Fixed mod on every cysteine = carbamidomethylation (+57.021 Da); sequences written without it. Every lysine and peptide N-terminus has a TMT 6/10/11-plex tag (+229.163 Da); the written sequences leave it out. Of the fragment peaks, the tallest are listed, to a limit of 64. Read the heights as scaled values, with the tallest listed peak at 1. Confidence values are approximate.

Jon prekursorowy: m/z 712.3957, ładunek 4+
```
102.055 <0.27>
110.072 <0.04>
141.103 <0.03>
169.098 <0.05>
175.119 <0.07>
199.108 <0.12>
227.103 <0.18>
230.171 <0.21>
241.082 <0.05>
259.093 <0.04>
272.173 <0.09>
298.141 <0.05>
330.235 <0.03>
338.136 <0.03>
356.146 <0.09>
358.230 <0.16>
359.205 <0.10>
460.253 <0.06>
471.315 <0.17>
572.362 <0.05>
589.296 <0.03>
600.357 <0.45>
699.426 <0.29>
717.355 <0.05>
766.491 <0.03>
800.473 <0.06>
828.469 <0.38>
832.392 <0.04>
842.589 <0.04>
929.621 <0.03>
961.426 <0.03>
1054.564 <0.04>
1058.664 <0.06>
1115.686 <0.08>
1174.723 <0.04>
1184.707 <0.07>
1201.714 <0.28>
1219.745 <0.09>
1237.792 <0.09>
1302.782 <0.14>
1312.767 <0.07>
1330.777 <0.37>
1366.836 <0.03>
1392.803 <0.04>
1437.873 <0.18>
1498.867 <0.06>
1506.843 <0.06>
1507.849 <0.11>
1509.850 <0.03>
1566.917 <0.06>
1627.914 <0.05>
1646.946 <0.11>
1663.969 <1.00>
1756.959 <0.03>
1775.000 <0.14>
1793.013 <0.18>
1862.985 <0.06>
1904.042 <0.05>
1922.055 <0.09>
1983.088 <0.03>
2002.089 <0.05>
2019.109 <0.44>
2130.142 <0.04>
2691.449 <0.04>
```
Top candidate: QLEVEPEEPEAENKHKPR
Confidence: very high, 99%
Mods: only the fixed ones | Elemental formula: C116[13C]12H207N30[15N]3O39 | Explained intensity: 71% | Cleavages seen: 15 of 17 | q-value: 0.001 | Source protein: Lon protease homolog, mitochondrial (LONP1, P36776) | Organism: Homo sapiens | Precursor neutral mass: 2845.554 Da
Assigned peaks:
  1663.969 y10
  600.357 b3
  2019.109 y13
  828.469 b5
  699.426 b4
  102.055 imm E
  230.171 whole tag
  1437.873 y8
  1793.013 y11
  227.103 internal EP
  471.315 b2
  358.230 b1
  1775.000 y11-H2O
  199.108 internal EP-CO
  1646.946 y10-NH3
  356.146 internal EPE
  1922.055 y12
  1237.792 y6
  272.173 y2
  175.119 y1
  800.473 a5
  1566.917 y9
  2002.089 y13-NH3
  298.141 internal PEA
  1904.042 y12-H2O
  241.082 internal EE-H2O
  572.362 a3
  259.093 internal EE
  1054.564 b7
  110.072 imm H
  2130.142 y14-H2O
  330.235 a1
  1366.836 y7
  766.491 y4
  338.136 internal EPE-H2O

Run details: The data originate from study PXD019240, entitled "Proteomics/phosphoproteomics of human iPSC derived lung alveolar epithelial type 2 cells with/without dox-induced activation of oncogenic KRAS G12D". The sample analysed here came from Homo sapiens. Sample conditions: strain: iPSC line with NKX2-1 GFP and SFTPC tdTomato reporters; material: iPSC-derived alveolar epithelial type 2 cells; genotype: doxycycline-inducible KRAS G12D in AAVS1; extract: whole proteome; tmt mix: doxycycline vs vehicle. Proteins were cut into peptides with trypsin. Instrument: Q Exactive HF-X. Where isotope peaks gave a fragment's charge, it was converted to its singly charged m/z.